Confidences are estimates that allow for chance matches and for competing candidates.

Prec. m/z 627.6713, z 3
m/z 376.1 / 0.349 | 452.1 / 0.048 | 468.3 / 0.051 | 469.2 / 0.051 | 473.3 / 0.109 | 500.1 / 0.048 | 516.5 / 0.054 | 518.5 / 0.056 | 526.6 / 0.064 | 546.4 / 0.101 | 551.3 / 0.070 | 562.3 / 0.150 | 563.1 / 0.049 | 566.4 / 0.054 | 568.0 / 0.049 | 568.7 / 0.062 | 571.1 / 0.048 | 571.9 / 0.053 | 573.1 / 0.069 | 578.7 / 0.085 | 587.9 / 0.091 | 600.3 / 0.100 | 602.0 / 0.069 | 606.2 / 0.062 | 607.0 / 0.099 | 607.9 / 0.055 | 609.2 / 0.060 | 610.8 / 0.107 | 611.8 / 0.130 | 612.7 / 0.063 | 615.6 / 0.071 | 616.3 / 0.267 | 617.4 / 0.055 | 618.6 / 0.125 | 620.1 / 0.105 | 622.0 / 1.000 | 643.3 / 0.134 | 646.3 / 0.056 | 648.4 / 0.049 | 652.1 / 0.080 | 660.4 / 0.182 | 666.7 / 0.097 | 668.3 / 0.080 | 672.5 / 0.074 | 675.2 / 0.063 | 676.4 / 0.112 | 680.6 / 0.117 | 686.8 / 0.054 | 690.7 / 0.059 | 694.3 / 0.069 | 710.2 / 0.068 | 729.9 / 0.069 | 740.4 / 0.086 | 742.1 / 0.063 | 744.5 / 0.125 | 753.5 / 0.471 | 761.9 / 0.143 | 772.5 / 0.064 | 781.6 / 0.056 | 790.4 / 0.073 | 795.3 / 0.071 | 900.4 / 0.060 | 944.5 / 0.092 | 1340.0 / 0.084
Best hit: (+229.16)-NWLSVDFNNWK(+229.16) (prob. 99%)
Modified residues: a TMT 6/10/11-plex tag on the N-terminus and a TMT 6/10/11-plex tag on K11
Formula: C83[13C]8H131N19[15N]2O22
Precursor mass error: -3.5 ppm
Matched intensity: 46%
Precursor neutral mass: 1879.992 Da
Order taken from the database: N1-L3, S4-V5
Ion assignments:
376.1 → y_1
469.2 → y_5++
526.6 → y_6++
546.4 → b_7++
562.3 → y_2
563.1 → y_2 13C
610.8 → y_8-H2O++
620.1 → y_8++
622.0 → parent-H2O+++
643.3 → b_3
660.4 → b_9++
676.4 → y_3 or y_9++
744.5 → b_10-H2O++
753.5 → b_10++
790.4 → y_4
944.5 → b_6

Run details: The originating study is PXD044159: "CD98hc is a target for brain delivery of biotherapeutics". Organism: Homo sapiens. Protein cleavage by trypsin. Instrument = Orbitrap Fusion; fragmentation = CID. Fragments were measured at unit resolution, so match them within 0.5 m/z.